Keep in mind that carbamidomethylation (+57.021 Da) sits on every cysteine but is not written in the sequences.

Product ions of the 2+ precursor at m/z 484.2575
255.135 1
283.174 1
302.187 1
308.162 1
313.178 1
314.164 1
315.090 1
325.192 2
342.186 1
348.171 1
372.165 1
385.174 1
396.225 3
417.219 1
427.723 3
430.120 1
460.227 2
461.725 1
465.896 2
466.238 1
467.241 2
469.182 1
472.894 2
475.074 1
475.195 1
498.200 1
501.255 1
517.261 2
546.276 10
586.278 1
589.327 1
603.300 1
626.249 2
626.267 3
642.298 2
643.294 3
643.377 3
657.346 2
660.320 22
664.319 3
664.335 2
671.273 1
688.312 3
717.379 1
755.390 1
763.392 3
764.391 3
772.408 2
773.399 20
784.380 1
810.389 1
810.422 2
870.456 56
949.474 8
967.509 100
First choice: PPLNAYHR - 98%
PTMs: none; Monoisotopic mass: 966.5035 Da; Mass error: -3.2 ppm; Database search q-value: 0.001; Protein match: KH domain-containing protein (CXT95_09190, A0A2N8HZ16); Species: Akkermansia muciniphila; Peptide ends: one end was not made by the enzyme
Assignments: {"967.509": "precursor+", "870.456": "y7+", "660.320": "y5+", "773.399": "y6+", "546.276": "y4+", "643.294": "y5-NH3+", "396.225": "int. PLNA", "372.165": "int. AYH"}

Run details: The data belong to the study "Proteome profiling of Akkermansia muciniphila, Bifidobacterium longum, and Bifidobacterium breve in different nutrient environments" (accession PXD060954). Sample origin: Akkermansia muciniphila ATCC BAA-835. The sample: strain: ATCC BAA-835; treatment: monoculture; medium: BHI base medium; material: cell pellet; time: 24 h. Proteins were proteolysed with trypsin. The instrument in this experiment was timsTOF Pro.